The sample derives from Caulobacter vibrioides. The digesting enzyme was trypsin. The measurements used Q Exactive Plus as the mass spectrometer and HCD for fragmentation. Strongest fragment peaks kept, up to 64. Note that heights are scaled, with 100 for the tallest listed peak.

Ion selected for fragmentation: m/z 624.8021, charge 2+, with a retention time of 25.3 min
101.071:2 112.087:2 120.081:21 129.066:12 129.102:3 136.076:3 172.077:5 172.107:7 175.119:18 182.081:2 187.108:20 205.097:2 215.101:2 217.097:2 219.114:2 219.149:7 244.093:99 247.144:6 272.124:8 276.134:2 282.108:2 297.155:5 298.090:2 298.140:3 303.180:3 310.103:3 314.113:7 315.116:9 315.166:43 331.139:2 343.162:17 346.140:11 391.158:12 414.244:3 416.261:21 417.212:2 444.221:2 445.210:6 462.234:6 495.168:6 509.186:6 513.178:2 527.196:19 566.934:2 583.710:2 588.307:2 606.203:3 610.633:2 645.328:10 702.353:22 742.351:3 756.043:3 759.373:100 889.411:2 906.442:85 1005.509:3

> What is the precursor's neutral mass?
The value is 1247.590 Da, the product of (m/z − 1.00728) and 2.

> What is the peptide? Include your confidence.
* AGDVFGGGGDLQR	0.99

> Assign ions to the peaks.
{"175.119": "y(1)+", "303.180": "y(2)+", "416.261": "y(3)+", "588.307": "y(5)+", "645.328": "y(6)+", "702.353": "y(7)+", "759.373": "y(8)+", "906.442": "y(9)+", "1005.509": "y(10)+", "129.066": "b(2)+", "244.093": "b(3)+", "343.162": "b(4)+", "742.351": "y(8)-NH3+", "889.411": "y(9)-NH3+", "445.210": "y(9)-NH3++", "101.071": "a(2)+", "315.166": "a(4)+", "187.108": "DV-CO internal", "205.097": "FG internal", "215.101": "DV internal", "219.149": "VF-CO internal", "247.144": "VF internal", "272.124": "GDV internal", "112.087": "R-NH3 immonium", "120.081": "F immonium"}

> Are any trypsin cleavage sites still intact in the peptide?
No site was missed.

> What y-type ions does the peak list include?
y1, y2, y3, y5, y6, y7, y8, y9 and y10.

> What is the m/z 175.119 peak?
For m/z 175.119, the assignment is y(1)+: the last residue (R), charge 1+.

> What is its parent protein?
Uncharacterized protein (CCNA_03974, A0A0H3J4A0), residues 62 to 74.